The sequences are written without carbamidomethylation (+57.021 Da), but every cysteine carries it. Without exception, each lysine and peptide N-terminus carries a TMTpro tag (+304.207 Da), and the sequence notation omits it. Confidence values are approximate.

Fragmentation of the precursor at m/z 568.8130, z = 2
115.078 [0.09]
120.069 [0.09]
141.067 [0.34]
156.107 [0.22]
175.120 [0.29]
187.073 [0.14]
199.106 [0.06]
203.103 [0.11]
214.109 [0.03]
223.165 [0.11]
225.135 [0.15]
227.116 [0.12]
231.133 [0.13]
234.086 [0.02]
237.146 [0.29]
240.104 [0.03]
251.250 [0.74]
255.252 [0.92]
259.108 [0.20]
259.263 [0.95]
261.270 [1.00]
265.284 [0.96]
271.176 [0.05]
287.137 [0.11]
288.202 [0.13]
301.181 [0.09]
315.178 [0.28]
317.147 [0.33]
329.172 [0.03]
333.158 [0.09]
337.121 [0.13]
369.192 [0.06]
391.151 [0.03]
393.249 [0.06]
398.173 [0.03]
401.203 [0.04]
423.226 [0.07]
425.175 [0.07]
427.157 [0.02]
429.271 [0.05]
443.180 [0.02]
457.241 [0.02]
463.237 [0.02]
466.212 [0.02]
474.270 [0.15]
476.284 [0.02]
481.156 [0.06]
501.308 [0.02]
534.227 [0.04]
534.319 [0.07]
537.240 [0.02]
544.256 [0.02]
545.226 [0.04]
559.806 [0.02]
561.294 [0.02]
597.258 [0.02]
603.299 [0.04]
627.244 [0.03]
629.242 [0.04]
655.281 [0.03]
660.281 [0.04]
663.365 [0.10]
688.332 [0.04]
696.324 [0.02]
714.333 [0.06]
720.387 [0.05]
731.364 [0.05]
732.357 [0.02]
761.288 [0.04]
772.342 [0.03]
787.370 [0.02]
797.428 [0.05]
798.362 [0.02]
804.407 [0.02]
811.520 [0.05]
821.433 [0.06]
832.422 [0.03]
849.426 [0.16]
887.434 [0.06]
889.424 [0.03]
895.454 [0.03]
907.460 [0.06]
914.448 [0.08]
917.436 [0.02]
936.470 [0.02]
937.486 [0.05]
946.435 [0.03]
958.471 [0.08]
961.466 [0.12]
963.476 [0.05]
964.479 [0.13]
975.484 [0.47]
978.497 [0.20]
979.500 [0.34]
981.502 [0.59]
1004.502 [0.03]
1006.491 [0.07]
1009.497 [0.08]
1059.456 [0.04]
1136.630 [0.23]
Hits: {"TQEGEIR": "probable"}
Molecular formula: C41[13C]7H82N12[15N]2O17
Error: -3.8 ppm
Matched intensity: 10%
Source protein: Aminopeptidase (Erap1, A0A9J7FHF3)
Annotation: 175.120 -> y1 | 849.426 -> b5 | 474.270 -> y4 | 288.202 -> y2 | 663.365 -> b3 | 534.319 -> b2 | 821.433 -> a5 | 714.333 -> y6-17 | 731.364 -> y6 | 271.176 -> y2-17 | 720.387 -> b4 | 603.299 -> y5 | 559.806 -> precursor-18^2 | 457.241 -> y4-17

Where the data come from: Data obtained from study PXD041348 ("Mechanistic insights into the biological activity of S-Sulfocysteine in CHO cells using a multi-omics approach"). Organism of origin: Cricetulus griseus. Sample details: run type: fraction series; strain: CHO-K1 GS; material: cells; extract: tryptic peptides, high pH reversed-phase fraction; fraction: fraction 1. The proteins underwent trypsin digestion. Tandem mass spectra were obtained on timsTOF Pro.